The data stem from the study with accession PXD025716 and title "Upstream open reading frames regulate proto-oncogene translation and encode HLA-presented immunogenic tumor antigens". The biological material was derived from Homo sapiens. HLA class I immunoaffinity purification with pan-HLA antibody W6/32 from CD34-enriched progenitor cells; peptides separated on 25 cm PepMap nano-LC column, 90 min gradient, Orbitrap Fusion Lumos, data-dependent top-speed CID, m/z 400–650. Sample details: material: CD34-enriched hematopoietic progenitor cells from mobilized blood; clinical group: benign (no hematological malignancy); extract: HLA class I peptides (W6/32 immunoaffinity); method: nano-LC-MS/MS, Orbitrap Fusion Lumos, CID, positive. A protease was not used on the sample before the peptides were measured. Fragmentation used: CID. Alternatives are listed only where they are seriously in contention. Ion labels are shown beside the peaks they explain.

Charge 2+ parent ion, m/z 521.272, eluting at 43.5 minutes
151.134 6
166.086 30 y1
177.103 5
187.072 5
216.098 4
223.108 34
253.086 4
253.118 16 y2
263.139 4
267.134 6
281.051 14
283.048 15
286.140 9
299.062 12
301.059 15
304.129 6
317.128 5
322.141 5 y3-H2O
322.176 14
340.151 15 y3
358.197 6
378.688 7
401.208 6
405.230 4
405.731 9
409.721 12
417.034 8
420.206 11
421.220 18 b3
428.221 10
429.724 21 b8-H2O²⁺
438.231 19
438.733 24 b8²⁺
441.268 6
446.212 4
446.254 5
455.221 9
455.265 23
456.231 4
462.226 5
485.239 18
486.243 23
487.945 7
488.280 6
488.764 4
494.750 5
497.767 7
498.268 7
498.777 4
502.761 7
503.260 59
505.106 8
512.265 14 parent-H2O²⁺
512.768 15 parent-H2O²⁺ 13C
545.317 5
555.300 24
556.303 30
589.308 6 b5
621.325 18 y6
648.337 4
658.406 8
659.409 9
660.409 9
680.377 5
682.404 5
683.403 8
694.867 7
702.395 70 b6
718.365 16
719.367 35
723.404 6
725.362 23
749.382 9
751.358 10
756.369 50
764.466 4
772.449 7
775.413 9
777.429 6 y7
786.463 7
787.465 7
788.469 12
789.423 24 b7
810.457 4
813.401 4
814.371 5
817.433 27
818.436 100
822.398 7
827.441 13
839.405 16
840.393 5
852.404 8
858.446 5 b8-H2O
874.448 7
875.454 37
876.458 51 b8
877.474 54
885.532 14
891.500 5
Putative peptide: YTRPAISSF (confidence 99%)
Calculated mass: 1040.5291 Da | Intensity explained: 24% | Bond coverage: 6 of 8 | From protein: Nuclear pore complex protein Nup153 (NUP153, P49790) | Residues: 637-645 | Taxon: Homo sapiens | Neutral mass: 1040.529 Da